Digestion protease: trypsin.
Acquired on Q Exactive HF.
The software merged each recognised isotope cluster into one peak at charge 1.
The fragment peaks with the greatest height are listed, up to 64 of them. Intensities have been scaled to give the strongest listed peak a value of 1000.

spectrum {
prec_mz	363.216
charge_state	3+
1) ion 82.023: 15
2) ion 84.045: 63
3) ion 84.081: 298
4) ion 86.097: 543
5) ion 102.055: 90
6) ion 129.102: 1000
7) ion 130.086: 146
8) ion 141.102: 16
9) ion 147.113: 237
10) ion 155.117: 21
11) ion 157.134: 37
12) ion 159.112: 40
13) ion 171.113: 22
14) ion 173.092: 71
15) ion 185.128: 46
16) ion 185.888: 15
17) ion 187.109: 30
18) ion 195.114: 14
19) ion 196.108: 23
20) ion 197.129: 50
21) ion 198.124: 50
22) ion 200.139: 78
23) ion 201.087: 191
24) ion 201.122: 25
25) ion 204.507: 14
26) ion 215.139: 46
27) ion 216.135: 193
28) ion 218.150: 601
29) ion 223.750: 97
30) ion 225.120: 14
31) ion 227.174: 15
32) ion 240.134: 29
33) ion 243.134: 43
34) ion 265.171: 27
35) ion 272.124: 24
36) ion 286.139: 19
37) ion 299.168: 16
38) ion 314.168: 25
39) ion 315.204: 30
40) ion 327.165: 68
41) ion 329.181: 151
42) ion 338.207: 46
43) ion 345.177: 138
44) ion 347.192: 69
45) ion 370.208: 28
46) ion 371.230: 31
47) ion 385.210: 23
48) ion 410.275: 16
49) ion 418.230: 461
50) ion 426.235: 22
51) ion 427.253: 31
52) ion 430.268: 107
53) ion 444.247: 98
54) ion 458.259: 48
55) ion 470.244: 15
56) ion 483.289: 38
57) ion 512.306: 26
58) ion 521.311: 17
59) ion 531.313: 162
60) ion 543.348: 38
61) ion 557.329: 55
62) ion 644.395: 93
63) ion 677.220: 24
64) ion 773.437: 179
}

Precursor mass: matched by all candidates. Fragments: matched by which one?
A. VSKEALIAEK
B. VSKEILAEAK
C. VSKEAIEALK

Candidate B, VSKEILAEAK.

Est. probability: 99%
Labelled peaks: {"Imm-E-18": 84.045, "Imm-K-17": 84.081, "Imm-L/I": 86.097, "Imm-E": 102.055, "y1-18": 129.102, "y1-17": 130.086, "y1": 147.113, "int(LA-28)": 157.134, "a2": 159.112, "int(AE-28)": 173.092, "int(LA)": 185.128, "b2": 187.109, "int(SK-18)": 198.124, "y2-18": 200.139, "int(AE)": 201.087, "y2-17": 201.122, "int(EI-28)": 215.139, "int(SK)": 216.135, "y2": 218.150, "int(IL)": 227.174, "int(EI)": 243.134, "int(AEA)": 272.124, "int(LAE)": 314.168, "b3": 315.204, "int(SKE-18)": 327.165, "y3-18": 329.181, "int(SKE)": 345.177, "y3": 347.192, "b7^2": 371.230, "int(LAEA)": 385.210, "y4": 418.230, "b4-18": 426.235, "int(EILA)": 427.253, "b4": 444.247, "int(SKEI)": 458.259, "y5": 531.313, "b5": 557.329, "y6": 644.395, "y7": 773.437}